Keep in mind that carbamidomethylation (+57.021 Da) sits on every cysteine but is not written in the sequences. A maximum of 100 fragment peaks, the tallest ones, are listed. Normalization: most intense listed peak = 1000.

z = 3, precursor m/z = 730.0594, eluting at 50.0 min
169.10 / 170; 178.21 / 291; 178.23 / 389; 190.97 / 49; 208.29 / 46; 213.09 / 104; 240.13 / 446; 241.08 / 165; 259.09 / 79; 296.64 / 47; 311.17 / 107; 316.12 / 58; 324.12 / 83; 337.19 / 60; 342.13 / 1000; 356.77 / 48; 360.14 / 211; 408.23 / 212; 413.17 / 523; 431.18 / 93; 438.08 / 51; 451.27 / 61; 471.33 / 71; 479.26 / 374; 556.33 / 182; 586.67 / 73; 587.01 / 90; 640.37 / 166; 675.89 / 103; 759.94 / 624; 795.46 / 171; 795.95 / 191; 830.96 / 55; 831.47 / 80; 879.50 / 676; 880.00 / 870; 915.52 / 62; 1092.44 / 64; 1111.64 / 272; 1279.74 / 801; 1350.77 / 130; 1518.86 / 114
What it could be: {"[Acetyl]-SETAPAAPAAPAPAEK[GG]TPVKK": "80%", "[Acetyl]-SETAPAAPAAPAPAEKTPVK[GG]K": "15%"}
Same sequence; the site is what is uncertain.
Protein: Histone H1.4 (H1-4, P10412)
Position in protein: 2-22
Measured neutral mass: 2187.156 Da
Annotation, assuming the first: b3-H2O (342.13), y17^2 M+1 (880.00), y11 (1279.74), y17^2 (879.50), y14^2 (759.94), b4-H2O (413.17), internal APA (240.13), internal PAAPAA (479.26), y9 (1111.64), internal PAAPA (408.23), b3 (360.14), y9^2 (556.33), y15^2 (795.46), internal AP (169.10), y11^2 (640.37), b2-H2O (241.08), y12 (1350.77), y14 (1518.86), internal APAA (311.17), y12^2 (675.89), b4 (431.18), b2 (259.09), y4 (471.33), internal PAAP (337.19), y16^2 (830.96)

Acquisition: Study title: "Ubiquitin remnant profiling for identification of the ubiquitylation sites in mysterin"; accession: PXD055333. The sample was taken from Homo sapiens. Sample conditions: strain: HEK293T; material: cells; genotype: mysterin RING finger mutant (H4014N) overexpression; extract: K-ε-GG ubiquitin remnant peptide enrichment. The proteins underwent trypsin digestion. The spectra come from Orbitrap Fusion Lumos, and fragmentation was by HCD.